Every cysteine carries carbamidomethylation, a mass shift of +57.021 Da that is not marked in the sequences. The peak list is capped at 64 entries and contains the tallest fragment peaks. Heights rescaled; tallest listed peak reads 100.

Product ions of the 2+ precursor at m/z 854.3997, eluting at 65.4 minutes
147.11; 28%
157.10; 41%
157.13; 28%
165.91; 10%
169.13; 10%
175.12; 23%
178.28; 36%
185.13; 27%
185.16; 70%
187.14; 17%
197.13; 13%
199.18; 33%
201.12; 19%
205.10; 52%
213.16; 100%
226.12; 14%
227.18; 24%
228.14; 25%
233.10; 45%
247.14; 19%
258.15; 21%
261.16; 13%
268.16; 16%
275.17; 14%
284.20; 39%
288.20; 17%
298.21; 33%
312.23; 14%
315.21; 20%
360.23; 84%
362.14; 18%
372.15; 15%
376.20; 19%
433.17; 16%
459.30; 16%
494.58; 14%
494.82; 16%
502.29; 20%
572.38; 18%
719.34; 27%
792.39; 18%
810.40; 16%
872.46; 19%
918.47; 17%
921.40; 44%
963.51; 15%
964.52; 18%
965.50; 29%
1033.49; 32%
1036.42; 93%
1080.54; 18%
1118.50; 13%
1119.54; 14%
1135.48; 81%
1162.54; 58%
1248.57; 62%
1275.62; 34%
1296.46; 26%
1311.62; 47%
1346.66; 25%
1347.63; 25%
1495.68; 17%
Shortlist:
* TMEALEDTWENLQK | secure
Chemical formula: C73H114N18O27S | Monoisotopic mass: 1706.7822 Da | Mass error: +1.6 ppm | Explained intensity: 21% | Backbone bonds with an ion: 9 of 13 | Neutral mass: 1706.785 Da | Specificity: one end was not made by the enzyme | Residues the ladder does not order: T1-M2, T8-E10, N11-L12
Peak identities:
147.11; 28% y1+
157.10; 41% none
157.13; 28% none
165.91; 10% none
169.13; 10% none
175.12; 23% none
178.28; 36% none
185.13; 27% none
185.16; 70% none
187.14; 17% none
197.13; 13% none
199.18; 33% none
201.12; 19% none
205.10; 52% a2+
213.16; 100% none
226.12; 14% none
227.18; 24% none
228.14; 25% none
233.10; 45% b2+
247.14; 19% none
258.15; 21% y2-NH3+
261.16; 13% none
268.16; 16% none
275.17; 14% y2+
284.20; 39% none
288.20; 17% none
298.21; 33% none
312.23; 14% none
315.21; 20% none
360.23; 84% none
362.14; 18% b3+
372.15; 15% none
376.20; 19% none
433.17; 16% b4+
459.30; 16% none
494.58; 14% none
494.82; 16% none
502.29; 20% y4+
572.38; 18% none
719.34; 27% none
792.39; 18% none
810.40; 16% none
872.46; 19% none
918.47; 17% y7+
921.40; 44% none
963.51; 15% none
964.52; 18% none
965.50; 29% none
1033.49; 32% y8+
1036.42; 93% none
1080.54; 18% none
1118.50; 13% none
1119.54; 14% none
1135.48; 81% none
1162.54; 58% y9+
1248.57; 62% none
1275.62; 34% y10+
1296.46; 26% none
1311.62; 47% none
1346.66; 25% y11+
1347.63; 25% none
1495.68; 17% none

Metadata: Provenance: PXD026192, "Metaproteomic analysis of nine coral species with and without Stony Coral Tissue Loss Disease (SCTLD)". Recorded for this sample: organism: Diploria labyrinthiformis; material: coral nubbin (tissue with skeleton). The digestion used trypsin. Instrument for these spectra: Orbitrap Fusion Lumos.